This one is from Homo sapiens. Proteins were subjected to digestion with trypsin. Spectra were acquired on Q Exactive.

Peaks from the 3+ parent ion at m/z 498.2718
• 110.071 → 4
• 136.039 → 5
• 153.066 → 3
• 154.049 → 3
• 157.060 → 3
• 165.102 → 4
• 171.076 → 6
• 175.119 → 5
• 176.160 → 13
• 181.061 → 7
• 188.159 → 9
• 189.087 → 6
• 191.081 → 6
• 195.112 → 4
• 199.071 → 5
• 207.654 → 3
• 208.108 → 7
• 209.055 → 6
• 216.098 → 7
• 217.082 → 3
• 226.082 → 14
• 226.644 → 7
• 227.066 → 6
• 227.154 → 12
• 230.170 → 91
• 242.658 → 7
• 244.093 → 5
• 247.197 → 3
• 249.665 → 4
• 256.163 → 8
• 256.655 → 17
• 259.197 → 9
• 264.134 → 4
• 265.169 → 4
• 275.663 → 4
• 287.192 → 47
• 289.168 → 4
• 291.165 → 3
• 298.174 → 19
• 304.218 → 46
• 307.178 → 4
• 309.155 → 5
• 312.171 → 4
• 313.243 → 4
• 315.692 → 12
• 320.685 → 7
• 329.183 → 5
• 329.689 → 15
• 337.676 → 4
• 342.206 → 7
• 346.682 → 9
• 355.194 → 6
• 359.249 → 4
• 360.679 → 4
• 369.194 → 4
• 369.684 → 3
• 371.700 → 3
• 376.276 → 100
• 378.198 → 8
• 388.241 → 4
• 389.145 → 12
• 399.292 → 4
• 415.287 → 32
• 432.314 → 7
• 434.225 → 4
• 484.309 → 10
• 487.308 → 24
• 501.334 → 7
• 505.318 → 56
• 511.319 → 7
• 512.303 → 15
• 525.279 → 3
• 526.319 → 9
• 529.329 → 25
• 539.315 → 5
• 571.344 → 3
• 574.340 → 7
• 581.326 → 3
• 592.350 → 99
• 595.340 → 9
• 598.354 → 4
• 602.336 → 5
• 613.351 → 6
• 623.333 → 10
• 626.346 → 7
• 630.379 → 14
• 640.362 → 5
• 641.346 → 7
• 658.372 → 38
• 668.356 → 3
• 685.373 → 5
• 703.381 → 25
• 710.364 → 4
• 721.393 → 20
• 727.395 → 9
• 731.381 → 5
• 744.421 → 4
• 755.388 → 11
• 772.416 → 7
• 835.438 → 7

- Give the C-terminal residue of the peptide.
  Lysine (K).

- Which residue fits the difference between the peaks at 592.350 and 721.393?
  The step is 129.043; glutamate (E) has residue mass 129.043 and matches it.

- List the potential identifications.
  GK[TMT6plex]NENESEK[TMT6plex]
Conf.: firm

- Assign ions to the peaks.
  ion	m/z
int ES-CO	189.087
int ES-H2O	199.071
int NE-CO	216.098
int ES	217.082
int NE-H2O	226.082
cleaved tag	230.170
int NE	244.093
b_3-H2O^2	256.163
b_3-NH3^2	256.655
b_3^2	265.169
b_4-H2O^2	320.685
b_4^2	329.689
y_1-NH3	359.249
y_1	376.276
b_5-NH3^2	378.198
b_2	415.287
y_2-H2O	487.308
a_3	501.334
y_2	505.318
b_3-H2O	511.319
b_3-NH3	512.303
b_3	529.329
y_3-H2O	574.340
y_3	592.350
a_4	630.379
b_4-H2O	640.362
b_4-NH3	641.346
b_4	658.372
y_4-H2O	703.381
y_4	721.393
a_5	744.421
b_5-NH3	755.388
b_5	772.416
y_5	835.438

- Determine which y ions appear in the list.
  y1, y2, y3, y4 and y5.